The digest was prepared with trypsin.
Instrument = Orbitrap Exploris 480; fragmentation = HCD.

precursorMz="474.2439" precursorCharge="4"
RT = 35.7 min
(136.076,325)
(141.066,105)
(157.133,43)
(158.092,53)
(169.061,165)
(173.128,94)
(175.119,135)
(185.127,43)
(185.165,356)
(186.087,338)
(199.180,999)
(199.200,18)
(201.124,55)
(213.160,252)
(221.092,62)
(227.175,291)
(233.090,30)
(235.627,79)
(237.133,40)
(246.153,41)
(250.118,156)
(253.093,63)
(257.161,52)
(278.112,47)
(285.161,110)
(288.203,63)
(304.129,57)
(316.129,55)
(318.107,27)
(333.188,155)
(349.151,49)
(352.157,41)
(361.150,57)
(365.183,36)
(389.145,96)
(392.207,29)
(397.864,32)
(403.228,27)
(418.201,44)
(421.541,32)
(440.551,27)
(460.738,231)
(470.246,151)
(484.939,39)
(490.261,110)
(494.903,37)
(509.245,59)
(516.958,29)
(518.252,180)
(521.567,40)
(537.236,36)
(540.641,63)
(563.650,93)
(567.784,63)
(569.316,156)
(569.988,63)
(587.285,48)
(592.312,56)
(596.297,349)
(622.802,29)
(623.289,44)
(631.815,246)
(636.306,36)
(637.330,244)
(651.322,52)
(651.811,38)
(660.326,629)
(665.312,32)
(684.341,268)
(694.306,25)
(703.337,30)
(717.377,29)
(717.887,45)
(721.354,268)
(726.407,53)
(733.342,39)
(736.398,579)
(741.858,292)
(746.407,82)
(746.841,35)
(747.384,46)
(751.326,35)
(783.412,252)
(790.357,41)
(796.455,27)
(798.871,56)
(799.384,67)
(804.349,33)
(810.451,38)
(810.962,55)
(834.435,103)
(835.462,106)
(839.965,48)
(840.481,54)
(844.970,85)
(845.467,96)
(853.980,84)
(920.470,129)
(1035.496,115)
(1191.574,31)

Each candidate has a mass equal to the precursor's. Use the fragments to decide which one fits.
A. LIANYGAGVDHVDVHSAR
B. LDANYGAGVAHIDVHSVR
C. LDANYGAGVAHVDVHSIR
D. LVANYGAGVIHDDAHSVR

Pick A, LIANYGAGVDHVDVHSAR. Count the b and y ions that match: 26 for A, 1 for B, 2 for C and 7 for D.

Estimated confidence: firm, 99%
Annotation:
| m/z | ion |
|---|---|
| 136.076 | Y immonium |
| 157.133 | IA-28 internal |
| 158.092 | y_1-17 |
| 175.119 | y_1 |
| 185.127 | IA internal |
| 186.087 | AN internal |
| 199.180 | a_2 |
| 221.092 | YG internal |
| 227.175 | b_2 |
| 235.627 | y_4^2 |
| 237.133 | HV internal |
| 246.153 | y_2 |
| 250.118 | NY-28 internal |
| 253.093 | DH internal |
| 278.112 | NY internal |
| 285.161 | y_5^2 |
| 333.188 | y_3 |
| 349.151 | ANY internal |
| 392.207 | y_7^2 |
| 397.864 | y_11^3 |
| 421.541 | y_12^3 |
| 440.551 | y_13^3 |
| 460.738 | y_8^2 |
| 470.246 | y_4 |
| 494.903 | y_14^3 |
| 509.245 | y_9-18^2 |
| 518.252 | y_9^2 |
| 567.784 | y_10^2 |
| 569.316 | y_5 |
| 587.285 | y_11-18^2 |
| 596.297 | y_11^2 |
| 631.815 | y_12^2 |
| 651.322 | y_13-18^2 |
| 651.811 | y_13-17^2 |
| 660.326 | y_13^2 |
| 684.341 | y_6 |
| 733.342 | y_14-17^2 |
| 741.858 | y_14^2 |
| 783.412 | y_7 |
| 798.871 | y_15^2 |
| 920.470 | y_8 |
| 1035.496 | y_9 |
| 1191.574 | y_11 |
Another precursor seems to contribute: IVVFSGGAAK (2+, m/z 474.78): b_2 213.160, y_5 403.228, y_6 490.261, y_7 637.330, y_8 736.398, y_9 835.462